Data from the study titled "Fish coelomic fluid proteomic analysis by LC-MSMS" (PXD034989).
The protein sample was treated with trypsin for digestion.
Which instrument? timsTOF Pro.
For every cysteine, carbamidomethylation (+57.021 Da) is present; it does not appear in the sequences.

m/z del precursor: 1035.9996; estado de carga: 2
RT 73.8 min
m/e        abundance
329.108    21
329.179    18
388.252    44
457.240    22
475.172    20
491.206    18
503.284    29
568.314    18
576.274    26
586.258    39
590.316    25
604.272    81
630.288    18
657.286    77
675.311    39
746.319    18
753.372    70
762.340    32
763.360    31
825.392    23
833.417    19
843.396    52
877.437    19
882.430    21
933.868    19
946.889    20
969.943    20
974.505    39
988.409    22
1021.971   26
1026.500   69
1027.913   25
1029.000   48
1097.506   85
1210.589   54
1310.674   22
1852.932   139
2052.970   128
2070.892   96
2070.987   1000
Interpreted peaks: internal INT (329.179), y3 (388.252), y4 (503.284), b6-H2O (586.258), y5 (590.316), b6 (604.272), b7 (675.311), y6 (753.372), b8 (762.340), b9-H2O (843.396), y7 (882.430), b10 (974.505), y9 (1097.506), y10 (1210.589), y17 (1852.932), prec (2070.987)
Putative peptide: SMTGNLASVINTEYSDQIK - confident
Mods: none
Monoisotopic mass: 2069.9939 Da
Mass error: -4.5 ppm
Matched intensity: 68%
Cleavages seen: 11 of 18
Observed mass: 2069.985 Da